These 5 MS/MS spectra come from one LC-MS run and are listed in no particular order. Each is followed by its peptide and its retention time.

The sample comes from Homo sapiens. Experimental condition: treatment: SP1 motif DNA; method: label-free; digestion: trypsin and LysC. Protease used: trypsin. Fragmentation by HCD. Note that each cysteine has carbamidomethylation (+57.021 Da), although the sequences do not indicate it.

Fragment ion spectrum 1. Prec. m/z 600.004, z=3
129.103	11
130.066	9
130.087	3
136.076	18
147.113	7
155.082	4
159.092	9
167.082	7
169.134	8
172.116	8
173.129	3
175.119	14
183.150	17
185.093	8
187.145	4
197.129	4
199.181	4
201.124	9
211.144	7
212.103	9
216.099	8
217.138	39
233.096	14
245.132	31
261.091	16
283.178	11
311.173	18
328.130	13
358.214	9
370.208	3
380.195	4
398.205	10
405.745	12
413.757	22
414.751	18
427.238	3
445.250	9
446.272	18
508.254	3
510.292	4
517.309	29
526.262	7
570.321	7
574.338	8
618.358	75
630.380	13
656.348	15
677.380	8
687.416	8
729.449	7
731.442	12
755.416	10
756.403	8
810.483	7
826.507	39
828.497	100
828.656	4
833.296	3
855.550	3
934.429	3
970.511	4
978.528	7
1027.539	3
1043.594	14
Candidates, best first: {"MLLSPGGVSQPLTASLAR": "confident"}
Matched peaks:
129.103	11	?
130.066	9	?
130.087	3	?
136.076	18	?
147.113	7	?
155.082	4	int(PG)
159.092	9	?
167.082	7	int(SP-H2O)
169.134	8	?
172.116	8	?
173.129	3	int(LS-CO)
175.119	14	y1+
183.150	17	int(PL-CO)
185.093	8	int(SP)
187.145	4	?
197.129	4	?
199.181	4	?
201.124	9	int(LS)
211.144	7	int(PL)
212.103	9	int(PGG)
216.099	8	int(SQ)
217.138	39	a2+
233.096	14	?
245.132	31	b2+
261.091	16	?
283.178	11	?
311.173	18	int(PGGV)
328.130	13	?
358.214	9	b3+
370.208	3	?
380.195	4	?
398.205	10	int(PGGVS)
405.745	12	y8-H2O++
413.757	22	?
414.751	18	y8++
427.238	3	b4-H2O+
445.250	9	b4+
446.272	18	y4+
508.254	3	?
510.292	4	?
517.309	29	y5+
526.262	7	int(PGGVSQ)
570.321	7	?
574.338	8	?
618.358	75	y6+
630.380	13	?
656.348	15	b7+
677.380	8	y14++
687.416	8	?
729.449	7	?
731.442	12	y7+
755.416	10	b8+
756.403	8	?
810.483	7	y8-H2O+
826.507	39	?
828.497	100	y8+
828.656	4	?
833.296	3	?
855.550	3	?
934.429	3	?
970.511	4	b10+
978.528	7	?
1027.539	3	?
1043.594	14	y10+
RT: 94.3 min

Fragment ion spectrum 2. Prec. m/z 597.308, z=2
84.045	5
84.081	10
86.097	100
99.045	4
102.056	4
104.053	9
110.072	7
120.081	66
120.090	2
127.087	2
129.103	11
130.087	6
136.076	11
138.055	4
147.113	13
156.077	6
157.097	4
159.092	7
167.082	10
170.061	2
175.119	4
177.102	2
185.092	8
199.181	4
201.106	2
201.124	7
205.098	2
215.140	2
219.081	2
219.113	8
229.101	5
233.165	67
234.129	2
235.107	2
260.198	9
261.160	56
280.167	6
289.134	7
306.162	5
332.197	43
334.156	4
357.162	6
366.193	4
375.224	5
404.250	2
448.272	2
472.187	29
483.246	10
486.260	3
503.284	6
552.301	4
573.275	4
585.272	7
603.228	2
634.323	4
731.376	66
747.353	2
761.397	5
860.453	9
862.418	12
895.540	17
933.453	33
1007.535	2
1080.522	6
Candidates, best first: {"IFAMPMQDIK": "confident"}
Matched peaks:
84.045	5	imm. Q-NH3
84.081	10	imm. K-NH3
86.097	100	imm. L/I
99.045	4	?
102.056	4	?
104.053	9	imm. M
110.072	7	?
120.081	66	imm. F
120.090	2	?
127.087	2	?
129.103	11	y1-H2O+
130.087	6	y1-NH3+
136.076	11	?
138.055	4	?
147.113	13	y1+
156.077	6	?
157.097	4	?
159.092	7	?
167.082	10	?
170.061	2	?
175.119	4	?
177.102	2	?
185.092	8	?
199.181	4	?
201.106	2	int(MP-CO)
201.124	7	?
205.098	2	?
215.140	2	?
219.081	2	?
219.113	8	int(FA)
229.101	5	int(MP)
233.165	67	a2+
234.129	2	?
235.107	2	?
260.198	9	y2+
261.160	56	b2+
280.167	6	?
289.134	7	?
306.162	5	?
332.197	43	b3+
334.156	4	?
357.162	6	int(PMQ)
366.193	4	y6++
375.224	5	y3+
404.250	2	?
448.272	2	?
472.187	29	int(PMQD)
483.246	10	?
486.260	3	y4-NH3+
503.284	6	y4+
552.301	4	?
573.275	4	?
585.272	7	int(PMQDI)
603.228	2	?
634.323	4	y5+
731.376	66	y6+
747.353	2	?
761.397	5	?
860.453	9	?
862.418	12	y7+
895.540	17	?
933.453	33	y8+
1007.535	2	?
1080.522	6	y9+
RT: 80.8 min

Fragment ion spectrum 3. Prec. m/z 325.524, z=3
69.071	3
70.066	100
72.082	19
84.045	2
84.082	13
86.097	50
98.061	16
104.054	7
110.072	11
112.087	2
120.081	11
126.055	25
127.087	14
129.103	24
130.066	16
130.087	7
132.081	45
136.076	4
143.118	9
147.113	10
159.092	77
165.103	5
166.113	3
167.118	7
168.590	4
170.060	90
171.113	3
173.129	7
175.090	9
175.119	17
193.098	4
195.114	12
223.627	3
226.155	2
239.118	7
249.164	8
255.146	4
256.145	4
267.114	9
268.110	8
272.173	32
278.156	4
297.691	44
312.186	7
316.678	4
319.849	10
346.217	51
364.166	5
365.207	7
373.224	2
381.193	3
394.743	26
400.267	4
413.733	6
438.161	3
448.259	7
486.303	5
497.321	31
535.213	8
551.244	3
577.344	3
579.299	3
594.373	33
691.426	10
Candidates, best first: {"WPPPPKPR": "confident"}
Matched peaks:
69.071	3	?
70.066	100	imm. P
72.082	19	?
84.045	2	?
84.082	13	imm. K-NH3
86.097	50	?
98.061	16	?
104.054	7	?
110.072	11	?
112.087	2	imm. R-NH3
120.081	11	?
126.055	25	?
127.087	14	?
129.103	24	?
130.066	16	?
130.087	7	?
132.081	45	?
136.076	4	?
143.118	9	?
147.113	10	?
159.092	77	imm. W
165.103	5	?
166.113	3	?
167.118	7	int(PP-CO)
168.590	4	?
170.060	90	?
171.113	3	?
173.129	7	?
175.090	9	?
175.119	17	y1+
193.098	4	?
195.114	12	int(PP)
223.627	3	?
226.155	2	int(PK)
239.118	7	?
249.164	8	y4++
255.146	4	y2-NH3+
256.145	4	a2+
267.114	9	?
268.110	8	?
272.173	32	y2+
278.156	4	?
297.691	44	y5++
312.186	7	?
316.678	4	?
319.849	10	parent-NH3+++
346.217	51	y6++
364.166	5	?
365.207	7	?
373.224	2	?
381.193	3	b3+
394.743	26	y7++
400.267	4	y3+
413.733	6	?
438.161	3	?
448.259	7	?
486.303	5	?
497.321	31	y4+
535.213	8	?
551.244	3	?
577.344	3	y5-NH3+
579.299	3	?
594.373	33	y5+
691.426	10	y6+
RT: 28.5 min

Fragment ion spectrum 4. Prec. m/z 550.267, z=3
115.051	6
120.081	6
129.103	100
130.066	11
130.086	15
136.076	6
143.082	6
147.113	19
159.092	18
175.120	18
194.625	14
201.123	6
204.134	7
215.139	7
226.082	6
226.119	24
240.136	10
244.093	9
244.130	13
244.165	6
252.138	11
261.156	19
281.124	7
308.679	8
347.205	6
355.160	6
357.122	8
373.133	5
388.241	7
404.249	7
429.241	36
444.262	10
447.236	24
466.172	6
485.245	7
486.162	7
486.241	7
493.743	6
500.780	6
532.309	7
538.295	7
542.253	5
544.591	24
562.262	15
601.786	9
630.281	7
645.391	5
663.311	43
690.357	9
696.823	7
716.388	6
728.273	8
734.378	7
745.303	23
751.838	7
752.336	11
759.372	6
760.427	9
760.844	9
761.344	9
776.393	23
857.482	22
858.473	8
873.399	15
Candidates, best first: {"KENEEDKLTDWNK": "confident"}
Matched peaks:
115.051	6	?
120.081	6	?
129.103	100	y1-H2O+
130.066	11	?
130.086	15	y1-NH3+
136.076	6	?
143.082	6	?
147.113	19	y1+
159.092	18	imm. W
175.120	18	?
194.625	14	?
201.123	6	?
204.134	7	?
215.139	7	int(LT)
226.082	6	int(EN-H2O)
226.119	24	?
240.136	10	b2-H2O+
244.093	9	int(EN)
244.130	13	y2-NH3+
244.165	6	?
252.138	11	?
261.156	19	y2+
281.124	7	?
308.679	8	?
347.205	6	?
355.160	6	b3-NH3+
357.122	8	?
373.133	5	?
388.241	7	?
404.249	7	?
429.241	36	?
444.262	10	?
447.236	24	y3+
466.172	6	?
485.245	7	?
486.162	7	?
486.241	7	?
493.743	6	b8++
500.780	6	?
532.309	7	?
538.295	7	?
542.253	5	?
544.591	24	parent-NH3+++
562.262	15	y4+
601.786	9	b10++
630.281	7	b5+
645.391	5	?
663.311	43	y5+
690.357	9	?
696.823	7	?
716.388	6	?
728.273	8	b6-NH3+
734.378	7	?
745.303	23	b6+
751.838	7	b12++
752.336	11	y12-NH3++
759.372	6	y6-NH3+
760.427	9	?
760.844	9	y12++
761.344	9	y12++ 13C
776.393	23	y6+
857.482	22	?
858.473	8	?
873.399	15	b7+
RT: 34.0 min

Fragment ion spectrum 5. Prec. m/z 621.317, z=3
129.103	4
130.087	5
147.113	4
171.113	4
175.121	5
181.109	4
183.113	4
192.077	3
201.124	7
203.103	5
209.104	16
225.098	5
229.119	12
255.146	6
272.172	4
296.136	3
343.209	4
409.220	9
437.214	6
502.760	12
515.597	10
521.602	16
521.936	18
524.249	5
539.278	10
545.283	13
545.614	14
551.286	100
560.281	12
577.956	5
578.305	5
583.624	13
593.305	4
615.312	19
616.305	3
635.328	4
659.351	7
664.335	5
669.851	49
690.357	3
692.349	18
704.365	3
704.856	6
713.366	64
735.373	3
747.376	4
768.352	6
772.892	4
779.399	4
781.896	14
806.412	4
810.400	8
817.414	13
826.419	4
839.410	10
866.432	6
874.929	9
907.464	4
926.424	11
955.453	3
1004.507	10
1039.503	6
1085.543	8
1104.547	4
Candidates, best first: {"LDAHSPRPSGPGPSSFPR": "confident"}
Matched peaks:
129.103	4	?
130.087	5	?
147.113	4	?
171.113	4	?
175.121	5	y1+
181.109	4	?
183.113	4	?
192.077	3	?
201.124	7	a2+
203.103	5	?
209.104	16	?
225.098	5	?
229.119	12	b2+
255.146	6	y2-NH3+
272.172	4	y2+
296.136	3	int(AHS)
343.209	4	?
409.220	9	a4+
437.214	6	b4+
502.760	12	?
515.597	10	?
521.602	16	y15+++
521.936	18	y15+++ 13C
524.249	5	b5+
539.278	10	?
545.283	13	y16+++
545.614	14	y16+++ 13C
551.286	100	?
560.281	12	?
577.956	5	?
578.305	5	?
583.624	13	y17+++
593.305	4	y5+
615.312	19	parent-H2O+++
616.305	3	?
635.328	4	?
659.351	7	?
664.335	5	?
669.851	49	y13++
690.357	3	y6+
692.349	18	?
704.365	3	y14-H2O++
704.856	6	y14-NH3++
713.366	64	y14++
735.373	3	?
747.376	4	y7+
768.352	6	?
772.892	4	y15-H2O++
779.399	4	?
781.896	14	y15++
806.412	4	?
810.400	8	?
817.414	13	y16++
826.419	4	y8-H2O+
839.410	10	?
866.432	6	?
874.929	9	y17++
907.464	4	?
926.424	11	?
955.453	3	?
1004.507	10	?
1039.503	6	?
1085.543	8	y11+
1104.547	4	?
RT: 38.0 min